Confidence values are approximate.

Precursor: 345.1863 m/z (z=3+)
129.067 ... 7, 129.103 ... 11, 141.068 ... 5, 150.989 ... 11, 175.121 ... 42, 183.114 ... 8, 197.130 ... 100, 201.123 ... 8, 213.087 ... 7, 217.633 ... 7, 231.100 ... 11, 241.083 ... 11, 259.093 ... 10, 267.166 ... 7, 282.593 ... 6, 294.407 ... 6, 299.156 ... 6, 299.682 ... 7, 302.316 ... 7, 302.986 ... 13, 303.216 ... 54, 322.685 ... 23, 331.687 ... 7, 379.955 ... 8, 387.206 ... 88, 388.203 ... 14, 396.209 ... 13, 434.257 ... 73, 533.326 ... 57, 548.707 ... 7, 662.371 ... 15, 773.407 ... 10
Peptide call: ELEEVMKR
Est. probability: 99%
Mods: none | Elemental formula: C43H76N12O15S | Calculated mass: 1032.5274 Da | Mass error: +9.4 ppm | Explained intensity: 65% | Backbone bonds with an ion: 6 of 7 | Protein match: Splicing regulatory glutamine/lysine-rich protein 1 (SREK1, Q8WXA9) | Neutral mass: 1032.537 Da | Order not fixed by the main ion series: E1-L2
Assigned peaks: 175.121 -> y1+ | 217.633 -> y3++ | 231.100 -> int EE-CO | 241.083 -> int EE-H2O | 259.093 -> int EE | 267.166 -> y4++ | 303.216 -> y2+ | 322.685 -> y5-H2O++ | 331.687 -> y5++ | 387.206 -> y6-H2O++ | 396.209 -> y6++ | 434.257 -> y3+ | 533.326 -> y4+ | 662.371 -> y5+ | 773.407 -> y6-H2O+

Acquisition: Sample source (organism): Homo sapiens. Digestion was done with trypsin. How were the ions fragmented? By HCD.